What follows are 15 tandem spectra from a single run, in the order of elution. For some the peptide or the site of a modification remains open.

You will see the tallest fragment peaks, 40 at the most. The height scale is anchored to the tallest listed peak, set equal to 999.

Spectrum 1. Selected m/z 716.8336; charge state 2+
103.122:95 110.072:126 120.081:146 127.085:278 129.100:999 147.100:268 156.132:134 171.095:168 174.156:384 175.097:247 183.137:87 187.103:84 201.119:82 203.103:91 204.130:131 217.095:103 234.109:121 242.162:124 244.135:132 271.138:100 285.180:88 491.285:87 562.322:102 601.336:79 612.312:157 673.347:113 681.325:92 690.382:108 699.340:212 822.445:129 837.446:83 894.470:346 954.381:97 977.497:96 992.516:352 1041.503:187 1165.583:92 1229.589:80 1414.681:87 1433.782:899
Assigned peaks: 491.29 [y(5)] | 562.32 [y(6)] | 690.38 [y(7)] | 837.45 [y(8)] | 894.47 [y(9)] | 1041.50 [y(10)] | 1229.59 [y(12)] | 1165.58 [y(12)-CH4SO] | 120.08 [F immonium]
Top candidate: AMSTM[+15.9949]GFQASSLGK at M+1 (prob. 98%)
Formula: C59H98N16O21S2 | Neutral mass: 1431.653 Da (M+1 peak)

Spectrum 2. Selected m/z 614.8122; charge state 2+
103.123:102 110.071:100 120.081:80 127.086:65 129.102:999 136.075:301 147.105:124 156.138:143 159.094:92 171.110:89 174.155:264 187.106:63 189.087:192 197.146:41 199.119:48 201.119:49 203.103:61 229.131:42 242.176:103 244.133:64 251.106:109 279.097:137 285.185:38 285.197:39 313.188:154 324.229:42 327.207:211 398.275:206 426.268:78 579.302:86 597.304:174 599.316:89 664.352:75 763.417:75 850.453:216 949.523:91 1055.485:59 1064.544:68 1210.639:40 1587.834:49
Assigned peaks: 664.35 [y(6)] | 763.42 [y(7)] | 850.45 [y(8)] | 949.52 [y(9)] | 1064.54 [y(10)] | 279.10 [b(2)] | 129.10 [y(1)-H2O] | 251.11 [a(2)] | 136.08 [Y immonium]
Top candidate: YDVSVESTLSK at M+1 (prob. 99%)
Formula: C53H86N12O21 | Neutral mass: 1227.610 Da (M+1 peak)

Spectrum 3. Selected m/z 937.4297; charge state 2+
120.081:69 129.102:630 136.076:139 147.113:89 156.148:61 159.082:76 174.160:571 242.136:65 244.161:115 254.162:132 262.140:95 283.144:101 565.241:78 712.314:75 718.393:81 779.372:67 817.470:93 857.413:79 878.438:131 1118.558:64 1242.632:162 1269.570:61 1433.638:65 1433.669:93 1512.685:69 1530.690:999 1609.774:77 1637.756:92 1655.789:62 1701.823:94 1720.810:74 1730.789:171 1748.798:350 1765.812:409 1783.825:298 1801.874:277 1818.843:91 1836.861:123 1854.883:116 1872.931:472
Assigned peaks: 147.11 [y(1)] | 817.47 [y(7)] | 1118.56 [y(10)] | 1433.67 [y(13)] | 129.10 [y(1)-H2O] | 283.14 [a(2)] | 120.08 [F immonium] | 136.08 [Y immonium]
Top candidate: FYEGEEGEDPYISLPK at M+1 (prob. 60%)
Neutral mass: 1872.845 Da (M+1 peak)

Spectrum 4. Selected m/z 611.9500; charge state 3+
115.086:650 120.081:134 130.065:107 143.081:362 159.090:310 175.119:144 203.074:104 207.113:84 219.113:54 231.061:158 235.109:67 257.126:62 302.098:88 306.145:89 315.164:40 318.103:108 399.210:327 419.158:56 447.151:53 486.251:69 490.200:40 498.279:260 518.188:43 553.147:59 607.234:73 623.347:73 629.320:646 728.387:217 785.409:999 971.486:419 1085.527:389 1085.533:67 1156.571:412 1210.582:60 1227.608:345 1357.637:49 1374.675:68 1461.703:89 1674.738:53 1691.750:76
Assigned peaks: 175.12 [y(1)] | 399.21 [y(3)] | 498.28 [y(4)] | 629.32 [y(5)] | 315.16 [y(5)²⁺] | 728.39 [y(6)] | 785.41 [y(7)] | 971.49 [y(8)] | 486.25 [y(8)²⁺] | 1085.53 [y(9)] | 1156.57 [y(10)] | 1227.61 [y(11)] | 1374.68 [y(12)] | 1461.70 [y(13)] | 1691.75 [y(15)] | 143.08 [b(2)] | 607.23 [b(6)] | 1210.58 [y(11)-NH3] | 1357.64 [y(12)-NH3] | 1674.74 [y(15)-NH3] | 115.09 [a(2)] | 207.11 [int. SF-CO] | 219.11 [int. FA] | 231.06 [int. N[+0.9840]D] | 235.11 [int. SF] | 257.13 [int. AAN] | 302.10 [int. AN[+0.9840]D] | 306.15 [int. SFA] | 120.08 [F immonium] | 159.09 [W immonium]
Top candidate: AAN[+0.9840]DSFAANWGVMVSHR (prob. 75%); alternatively AANDSFAANWGVMVSHR at M+1 (prob. 5%)
The 1 Da shift has two readings: isotope or deamidation.
Neutral mass: 1832.828 Da

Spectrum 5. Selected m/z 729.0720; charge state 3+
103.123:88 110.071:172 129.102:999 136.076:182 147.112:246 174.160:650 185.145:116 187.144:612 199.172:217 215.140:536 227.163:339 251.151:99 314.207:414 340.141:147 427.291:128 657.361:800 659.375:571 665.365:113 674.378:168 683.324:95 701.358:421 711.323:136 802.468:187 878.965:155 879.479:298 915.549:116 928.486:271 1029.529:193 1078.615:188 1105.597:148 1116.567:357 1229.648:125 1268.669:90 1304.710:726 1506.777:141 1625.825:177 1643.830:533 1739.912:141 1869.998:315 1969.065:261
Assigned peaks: 147.11 [y(1)] | 674.38 [y(6)] | 802.47 [y(7)] | 915.55 [y(8)] | 1078.62 [y(9)] | 1304.71 [y(11)] | 1506.78 [y(13)] | 1643.83 [y(14)] | 878.97 [y(15)²⁺] | 1870.00 [y(16)] | 1969.07 [y(17)] | 215.14 [b(2)] | 314.21 [b(3)] | 427.29 [b(4)] | 879.48 [b(8)] | 1105.60 [b(10)] | 1268.67 [b(11)] | 129.10 [y(1)-H2O] | 701.36 [y(12)-H2O²⁺] | 1625.83 [y(14)-H2O] | 1739.91 [y(15)-NH3] | 187.14 [a(2)] | 251.15 [int. LH] | 110.07 [H immonium] | 136.08 [Y immonium]
Top candidate: TLVILHSDPEYLKDVEALK at M+2 (prob. 99%)
Formula: C100H163N23O31 | Neutral mass: 2184.194 Da (M+2 peak)

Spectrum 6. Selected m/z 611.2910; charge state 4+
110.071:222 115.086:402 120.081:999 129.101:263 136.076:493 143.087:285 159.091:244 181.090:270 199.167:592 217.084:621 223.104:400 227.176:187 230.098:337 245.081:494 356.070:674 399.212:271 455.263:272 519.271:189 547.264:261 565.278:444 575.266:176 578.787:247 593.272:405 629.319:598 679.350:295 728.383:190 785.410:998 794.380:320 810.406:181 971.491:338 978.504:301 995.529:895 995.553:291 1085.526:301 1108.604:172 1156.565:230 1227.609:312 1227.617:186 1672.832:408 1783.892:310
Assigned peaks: 455.26 [y(4)] | 679.35 [y(6)] | 794.38 [y(7)] | 978.50 [y(9)] | 1672.83 [y(15)] | 245.08 [b(2)] | 129.10 [y(1)-H2O] | 1783.89 [y(16)-NH3] | 217.08 [a(2)] | 110.07 [H immonium] | 120.08 [F immonium] | 136.08 [Y immonium]
Top candidate: DEFSYQEMIAHLALN[+0.9840]SHPNPK (prob. 90%)
Formula: C108H160N28O35S | Neutral mass: 2441.135 Da

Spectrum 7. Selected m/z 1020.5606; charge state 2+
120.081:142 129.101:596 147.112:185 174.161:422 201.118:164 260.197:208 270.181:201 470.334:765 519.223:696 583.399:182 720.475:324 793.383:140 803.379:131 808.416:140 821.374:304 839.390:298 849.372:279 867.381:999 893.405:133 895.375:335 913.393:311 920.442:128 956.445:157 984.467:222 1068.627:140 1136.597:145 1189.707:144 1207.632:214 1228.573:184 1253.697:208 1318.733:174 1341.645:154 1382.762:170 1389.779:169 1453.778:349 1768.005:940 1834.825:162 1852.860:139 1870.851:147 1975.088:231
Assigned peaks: 147.11 [y(1)] | 260.20 [y(2)] | 470.33 [y(4)] | 720.48 [y(6)] | 1253.70 [y(10)] | 1382.76 [y(11)] | 1453.78 [y(12)] | 270.18 [b(3)] | 1189.71 [y(10)-CH4SO] | 1389.78 [y(12)-CH4SO] | 129.10 [a(2)]
Top candidate: GVISTQAESM[+15.9949]WIHLPIIK at M+1 (prob. 85%)
Formula: C93H151N23O26S | Neutral mass: 2039.107 Da (M+1 peak)

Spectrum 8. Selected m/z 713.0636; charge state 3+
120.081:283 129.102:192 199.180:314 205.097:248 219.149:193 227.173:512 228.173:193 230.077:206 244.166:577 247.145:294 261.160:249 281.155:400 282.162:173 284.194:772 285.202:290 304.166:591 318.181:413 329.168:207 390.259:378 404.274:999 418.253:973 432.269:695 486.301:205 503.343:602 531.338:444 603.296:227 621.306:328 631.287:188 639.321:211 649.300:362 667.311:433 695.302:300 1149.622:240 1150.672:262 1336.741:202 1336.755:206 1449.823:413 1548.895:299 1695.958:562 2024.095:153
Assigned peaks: 244.17 [y(2)] | 1150.67 [y(10)] | 1336.74 [y(12)] | 1449.82 [y(13)] | 1548.90 [y(14)] | 1695.96 [y(15)] | 2024.10 [y(18)] | 129.10 [y(1)-H2O] | 120.08 [F immonium]
Top candidate: LN[+0.9840]NVFVIGEPGRPWISLPK (prob. 75%); alternatively LNN[+0.9840]VFVIGEPGRPWISLPK (prob. 10%)
The fragments leave the site open.
Neutral mass: 2136.169 Da

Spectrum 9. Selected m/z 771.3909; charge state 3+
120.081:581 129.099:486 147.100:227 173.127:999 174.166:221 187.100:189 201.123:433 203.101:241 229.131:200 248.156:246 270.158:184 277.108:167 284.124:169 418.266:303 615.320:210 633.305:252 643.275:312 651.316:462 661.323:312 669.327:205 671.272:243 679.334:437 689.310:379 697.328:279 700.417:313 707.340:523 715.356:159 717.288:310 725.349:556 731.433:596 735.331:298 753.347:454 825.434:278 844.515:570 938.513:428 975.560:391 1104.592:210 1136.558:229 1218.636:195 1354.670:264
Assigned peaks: 248.16 [y(2)] | 418.27 [y(4)] | 731.43 [y(7)] | 844.52 [y(8)] | 975.56 [y(9)] | 1104.59 [y(10)] | 1218.64 [y(11)] | 201.12 [b(2)] | 173.13 [a(2)] | 120.08 [F immonium]
Top candidate: TVSVDSVFEQNEMIDVVAVTK at M+2 (prob. 90%)
Formula: C100H164N24O36S | Neutral mass: 2311.151 Da (M+2 peak)

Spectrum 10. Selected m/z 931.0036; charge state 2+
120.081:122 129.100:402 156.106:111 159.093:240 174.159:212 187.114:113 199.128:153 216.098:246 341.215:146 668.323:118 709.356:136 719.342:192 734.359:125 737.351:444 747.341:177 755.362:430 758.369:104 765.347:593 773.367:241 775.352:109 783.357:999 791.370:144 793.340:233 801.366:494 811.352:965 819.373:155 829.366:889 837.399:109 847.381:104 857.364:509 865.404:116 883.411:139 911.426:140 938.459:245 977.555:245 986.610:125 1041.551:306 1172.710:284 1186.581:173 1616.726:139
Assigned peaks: 341.22 [y(3)] | 986.61 [y(9)] | 1186.58 [b(11)] | 120.08 [F immonium]
Top candidate: STPIDLDMSILFGKPPK at M+2 (prob. 40%)
Neutral mass: 1859.993 Da (M+2 peak)

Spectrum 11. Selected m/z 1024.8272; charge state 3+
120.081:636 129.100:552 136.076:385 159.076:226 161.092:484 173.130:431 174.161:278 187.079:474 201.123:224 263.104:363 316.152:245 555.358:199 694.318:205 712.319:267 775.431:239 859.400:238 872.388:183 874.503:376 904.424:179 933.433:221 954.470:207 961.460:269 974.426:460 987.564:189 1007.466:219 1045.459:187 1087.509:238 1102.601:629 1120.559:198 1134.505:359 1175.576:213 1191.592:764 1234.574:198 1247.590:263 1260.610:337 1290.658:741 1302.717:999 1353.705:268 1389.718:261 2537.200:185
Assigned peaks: 161.09 [y(2)] | 1134.51 [y(11)] | 1247.59 [y(12)] | 775.43 [b(7)] | 1120.56 [b(10)] | 1191.59 [b(11)] | 1290.66 [b(12)] | 1389.72 [b(13)] | 2537.20 [b(24)] | 263.10 [int. DF] | 120.08 [F immonium] | 136.08 [Y immonium]
Top candidate: LKDVVGYTEDAVVSSDFLGDTHSTIFDAA (prob. 90%)
Formula: C136H206N32O49 | Neutral mass: 3071.460 Da

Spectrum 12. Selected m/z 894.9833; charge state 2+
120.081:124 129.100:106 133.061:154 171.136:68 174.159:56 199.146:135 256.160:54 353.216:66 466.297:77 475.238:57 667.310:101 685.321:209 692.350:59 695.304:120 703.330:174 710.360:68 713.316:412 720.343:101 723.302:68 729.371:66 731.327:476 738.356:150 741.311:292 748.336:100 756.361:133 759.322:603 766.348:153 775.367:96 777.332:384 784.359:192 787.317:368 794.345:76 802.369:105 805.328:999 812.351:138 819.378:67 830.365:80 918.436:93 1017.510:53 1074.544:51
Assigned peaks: 133.06 [y(1)] | 199.15 [b(2)] | 1017.51 [y(10)-NH3] | 466.30 [b(5)-H2O] | 120.08 [F immonium]
Top candidate: VVITAPSSTAPMFVVGVN (prob. 30%)
Neutral mass: 1787.952 Da

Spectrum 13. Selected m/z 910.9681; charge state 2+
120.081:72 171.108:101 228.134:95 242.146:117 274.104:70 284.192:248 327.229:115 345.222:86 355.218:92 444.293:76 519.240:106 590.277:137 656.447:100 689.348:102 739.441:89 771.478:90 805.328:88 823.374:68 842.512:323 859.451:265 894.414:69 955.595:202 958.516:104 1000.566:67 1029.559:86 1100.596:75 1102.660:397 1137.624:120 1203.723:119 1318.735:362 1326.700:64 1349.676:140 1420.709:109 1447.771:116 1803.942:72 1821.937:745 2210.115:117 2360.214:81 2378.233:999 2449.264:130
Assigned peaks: 345.22 [y(3)] | 444.29 [y(4)] | 656.45 [y(6)] | 771.48 [y(7)] | 842.51 [y(8)] | 955.60 [y(9)] | 1102.66 [y(10)] | 274.10 [b(3)] | 120.08 [F immonium]
Top candidate: SGETEDPFIADLVVGLR at M+3 (prob. 99%)
Formula: C80H128N20O28 | Neutral mass: 1819.922 Da (M+3 peak)

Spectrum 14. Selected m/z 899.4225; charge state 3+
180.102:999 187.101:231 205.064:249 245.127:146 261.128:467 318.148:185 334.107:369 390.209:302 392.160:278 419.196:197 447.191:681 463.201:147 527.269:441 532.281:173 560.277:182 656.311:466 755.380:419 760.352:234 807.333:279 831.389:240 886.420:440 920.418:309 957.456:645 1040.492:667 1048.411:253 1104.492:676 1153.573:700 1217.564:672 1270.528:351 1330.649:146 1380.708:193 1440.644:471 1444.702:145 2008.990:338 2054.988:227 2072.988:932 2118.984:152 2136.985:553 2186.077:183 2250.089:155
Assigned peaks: 390.21 [y(4)] | 527.27 [y(5)] | 656.31 [y(6)] | 755.38 [y(7)] | 886.42 [y(8)] | 957.46 [y(9)] | 1104.49 [y(10)] | 1217.56 [y(11)] | 1330.65 [y(12)] | 1444.70 [y(13)] | 1040.49 [y(10)-CH4SO] | 1153.57 [y(11)-CH4SO] | 1380.71 [y(13)-CH4SO] | 463.20 [int. IM[+15.9949]AM]
Top candidate: IMGELPFM[+31.9898]ATENIIM[+15.9949]AMVEHGASR (prob. 25%); alternatively IM[+15.9949]GELPFM[+31.9898]ATENIIMAMVEHGASR (prob. 10%)
The fragments leave the site open.
Neutral mass: 2695.246 Da

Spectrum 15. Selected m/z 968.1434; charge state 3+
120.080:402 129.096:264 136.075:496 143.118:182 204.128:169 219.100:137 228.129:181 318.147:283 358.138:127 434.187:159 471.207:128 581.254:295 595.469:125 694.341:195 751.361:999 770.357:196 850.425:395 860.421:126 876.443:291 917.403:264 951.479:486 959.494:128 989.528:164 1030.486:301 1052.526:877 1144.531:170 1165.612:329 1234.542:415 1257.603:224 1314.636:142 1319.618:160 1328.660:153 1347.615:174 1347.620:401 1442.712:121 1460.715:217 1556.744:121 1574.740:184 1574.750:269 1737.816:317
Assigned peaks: 434.19 [y(4)] | 581.25 [y(5)] | 694.34 [y(6)] | 751.36 [y(7)] | 850.43 [y(8)] | 951.48 [y(9)] | 1052.53 [y(10)] | 1165.61 [y(11)] | 1328.66 [y(12)] | 1442.71 [y(13)] | 318.15 [b(2)] | 1234.54 [b(10)] | 1347.62 [b(11)] | 1460.72 [b(12)] | 1574.75 [b(13)] | 1737.82 [b(14)] | 1556.74 [b(13)-H2O] | 120.08 [F immonium] | 136.08 [Y immonium]
Top candidate: VW[+31.9898]LSFTHDTDILNYLTTVGLFDDGK (prob. 85%)
Formula: C133H196N30O43 | Neutral mass: 2901.408 Da

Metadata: The proteins underwent trypsin digestion.